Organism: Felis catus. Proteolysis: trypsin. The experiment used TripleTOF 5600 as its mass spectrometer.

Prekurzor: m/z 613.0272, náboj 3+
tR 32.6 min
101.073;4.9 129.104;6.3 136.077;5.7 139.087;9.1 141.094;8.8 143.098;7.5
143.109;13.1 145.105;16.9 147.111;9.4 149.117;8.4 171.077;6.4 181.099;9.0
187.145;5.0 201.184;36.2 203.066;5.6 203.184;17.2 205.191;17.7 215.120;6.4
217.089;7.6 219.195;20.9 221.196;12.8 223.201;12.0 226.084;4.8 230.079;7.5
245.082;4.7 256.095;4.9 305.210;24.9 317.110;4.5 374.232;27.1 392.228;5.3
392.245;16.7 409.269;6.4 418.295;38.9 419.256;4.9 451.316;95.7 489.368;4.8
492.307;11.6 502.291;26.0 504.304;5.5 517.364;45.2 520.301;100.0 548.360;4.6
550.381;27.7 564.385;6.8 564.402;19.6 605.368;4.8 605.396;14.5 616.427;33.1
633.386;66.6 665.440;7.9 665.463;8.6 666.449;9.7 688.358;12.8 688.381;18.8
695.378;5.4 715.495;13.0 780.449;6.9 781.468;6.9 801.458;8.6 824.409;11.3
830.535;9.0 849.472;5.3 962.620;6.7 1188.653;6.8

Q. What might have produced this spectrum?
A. {"[iTRAQ8plex]-LVVVDENDVVK[iTRAQ8plex]": "high, 90%"}

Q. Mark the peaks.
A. 305.210: tag ion; 374.232: y4-NH3++; 418.295: b1; 451.316: y1; 489.368: a2; 517.364: b2; 550.381: y2; 616.427: b3; 715.495: b4; 830.535: b5; 1188.653: b8

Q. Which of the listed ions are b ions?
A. b1, b2, b3, b4, b5 and b8.

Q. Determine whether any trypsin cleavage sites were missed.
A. None were missed.